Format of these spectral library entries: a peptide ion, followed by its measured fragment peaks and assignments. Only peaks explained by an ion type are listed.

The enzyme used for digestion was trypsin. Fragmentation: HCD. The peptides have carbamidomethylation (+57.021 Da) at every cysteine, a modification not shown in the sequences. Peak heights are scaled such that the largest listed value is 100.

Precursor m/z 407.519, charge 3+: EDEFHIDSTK
1) 129.10=100.0 y1-H2O
2) 130.09=51.7 y1-NH3
3) 147.11=65.0 y1
4) 217.08=9.8 a2
5) 227.07=21.8 b2-H2O
6) 230.15=9.4 y2-H2O
7) 245.08=12.4 b2
8) 248.16=35.4 y2
9) 335.19=23.3 y3
10) 350.68=56.5 y6++
11) 366.18=8.8 int(HID)
12) 424.22=11.5 y7++
13) 450.22=31.7 y4
14) 479.74=17.9 y8-H2O++
15) 563.30=33.0 y5
16) 700.36=14.0 y6
Est. probability: 99%